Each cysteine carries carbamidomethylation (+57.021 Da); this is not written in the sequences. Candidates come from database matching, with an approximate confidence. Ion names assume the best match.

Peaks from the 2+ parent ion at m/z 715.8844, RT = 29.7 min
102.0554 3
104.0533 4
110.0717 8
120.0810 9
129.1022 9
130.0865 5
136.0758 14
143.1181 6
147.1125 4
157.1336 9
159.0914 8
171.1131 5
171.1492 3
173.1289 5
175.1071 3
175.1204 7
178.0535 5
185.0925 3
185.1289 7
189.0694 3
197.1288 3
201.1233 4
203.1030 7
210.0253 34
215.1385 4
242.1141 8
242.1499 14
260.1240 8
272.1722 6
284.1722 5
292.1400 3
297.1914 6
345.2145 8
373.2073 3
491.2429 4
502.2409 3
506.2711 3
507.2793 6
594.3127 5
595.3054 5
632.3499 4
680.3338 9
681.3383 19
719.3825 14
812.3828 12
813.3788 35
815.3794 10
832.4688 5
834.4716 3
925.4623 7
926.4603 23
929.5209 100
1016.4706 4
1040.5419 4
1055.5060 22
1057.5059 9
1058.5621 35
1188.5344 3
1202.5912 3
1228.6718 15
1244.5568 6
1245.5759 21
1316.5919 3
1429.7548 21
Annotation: y8 = 929.5209 | y9 = 1058.5621 | y11 = 1228.6718 | y6 = 719.3825 | Imm-F = 120.0810 | b3 = 260.1240 | b3-H2O = 242.1141 | a4 = 345.2145 | b2 = 203.1030 | y1 = 175.1204 | y2 = 272.1722 | y7 = 832.4688 | y9-H2O = 1040.5419 | y5 = 632.3499 | b2-H2O = 185.0925 | b4 = 373.2073 | Imm-E = 102.0554 | a2 = 175.1071
Putative peptide: TTGIEPISFNVPR
Assignment confidence: 99%
Runners-up: none close
Modifications: none | Calculated monoisotopic mass: 1429.7565 Da | Cleavages seen: 9 of 12 | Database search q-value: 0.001 | Observed mass: 1429.754 Da | Termini: one end was not made by the enzyme

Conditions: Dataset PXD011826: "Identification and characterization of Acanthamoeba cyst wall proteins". The sample was obtained from Acanthamoeba castellanii str. Neff. Cysts bead-beaten, cyst walls purified on Percoll gradient and membrane filtration, reduced, alkylated, trypsin or chymotrypsin digestion; C18 nanoUPLC, 2-40% ACN gradient 40 or 90 min, Q Exactive or Q Exactive HF, data-dependent. The sample: strain: Neff; material: purified mature cyst walls. The peptides come from proteins digested with trypsin.